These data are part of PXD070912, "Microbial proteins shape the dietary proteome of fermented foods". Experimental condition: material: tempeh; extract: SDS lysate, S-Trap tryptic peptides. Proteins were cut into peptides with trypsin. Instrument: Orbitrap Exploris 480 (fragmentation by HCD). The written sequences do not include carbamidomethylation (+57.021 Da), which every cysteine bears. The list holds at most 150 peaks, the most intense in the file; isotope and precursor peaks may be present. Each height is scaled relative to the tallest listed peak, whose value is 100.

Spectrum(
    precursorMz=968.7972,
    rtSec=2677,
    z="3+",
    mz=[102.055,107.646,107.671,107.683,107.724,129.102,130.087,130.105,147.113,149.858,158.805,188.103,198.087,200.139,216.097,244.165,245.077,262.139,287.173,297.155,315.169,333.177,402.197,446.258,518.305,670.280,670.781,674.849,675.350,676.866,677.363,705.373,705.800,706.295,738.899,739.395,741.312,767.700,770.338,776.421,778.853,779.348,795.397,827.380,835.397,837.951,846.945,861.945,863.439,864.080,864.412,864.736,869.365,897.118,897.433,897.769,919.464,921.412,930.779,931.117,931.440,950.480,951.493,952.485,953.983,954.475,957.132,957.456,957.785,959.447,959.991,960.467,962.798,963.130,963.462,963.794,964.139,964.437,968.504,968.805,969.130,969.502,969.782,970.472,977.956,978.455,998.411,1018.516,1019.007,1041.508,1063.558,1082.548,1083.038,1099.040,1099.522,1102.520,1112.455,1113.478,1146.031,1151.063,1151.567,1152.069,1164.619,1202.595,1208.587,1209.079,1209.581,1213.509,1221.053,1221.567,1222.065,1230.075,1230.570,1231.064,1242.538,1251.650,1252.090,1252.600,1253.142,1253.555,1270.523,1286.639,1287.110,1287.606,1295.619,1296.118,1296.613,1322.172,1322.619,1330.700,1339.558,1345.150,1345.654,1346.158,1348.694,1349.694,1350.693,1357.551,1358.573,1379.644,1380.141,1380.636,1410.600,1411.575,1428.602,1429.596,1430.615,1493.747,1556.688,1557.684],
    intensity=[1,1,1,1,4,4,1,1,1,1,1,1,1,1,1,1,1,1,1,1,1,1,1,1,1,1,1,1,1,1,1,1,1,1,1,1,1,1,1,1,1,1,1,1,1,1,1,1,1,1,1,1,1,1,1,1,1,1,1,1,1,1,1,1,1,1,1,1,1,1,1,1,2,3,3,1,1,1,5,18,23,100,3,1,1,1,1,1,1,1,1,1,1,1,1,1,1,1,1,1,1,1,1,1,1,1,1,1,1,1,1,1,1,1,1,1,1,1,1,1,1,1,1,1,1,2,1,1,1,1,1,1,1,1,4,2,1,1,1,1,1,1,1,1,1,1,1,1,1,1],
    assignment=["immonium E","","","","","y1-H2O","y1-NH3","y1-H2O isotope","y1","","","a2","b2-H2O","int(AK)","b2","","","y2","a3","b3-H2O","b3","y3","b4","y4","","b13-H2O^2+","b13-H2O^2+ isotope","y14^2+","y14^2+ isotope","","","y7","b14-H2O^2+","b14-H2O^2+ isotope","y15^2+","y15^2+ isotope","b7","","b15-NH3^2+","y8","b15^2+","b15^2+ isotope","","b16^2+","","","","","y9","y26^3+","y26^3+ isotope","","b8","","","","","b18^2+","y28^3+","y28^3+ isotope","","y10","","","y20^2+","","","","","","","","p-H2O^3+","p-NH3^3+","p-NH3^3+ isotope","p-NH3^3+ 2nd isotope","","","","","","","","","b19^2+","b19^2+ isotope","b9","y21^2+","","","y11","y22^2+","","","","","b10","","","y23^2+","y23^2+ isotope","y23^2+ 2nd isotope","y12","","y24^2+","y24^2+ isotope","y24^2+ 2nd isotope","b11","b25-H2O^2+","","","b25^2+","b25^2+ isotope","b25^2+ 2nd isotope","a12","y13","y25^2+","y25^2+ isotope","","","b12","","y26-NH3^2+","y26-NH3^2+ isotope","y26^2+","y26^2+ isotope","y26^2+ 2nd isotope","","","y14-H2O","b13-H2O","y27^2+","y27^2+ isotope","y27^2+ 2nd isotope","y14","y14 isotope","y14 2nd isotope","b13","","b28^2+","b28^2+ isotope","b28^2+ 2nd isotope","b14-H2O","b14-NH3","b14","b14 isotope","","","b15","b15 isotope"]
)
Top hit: NTVSSDHQENTGSAKPSTISSATSAIADK (99%)
Mods: none
Formula: C117H194N36O50
Monoisotopic mass: 2903.3745 Da
Precursor mass error: -1.6 ppm
Explained intensity: 25%
Bond coverage: 26 of 28
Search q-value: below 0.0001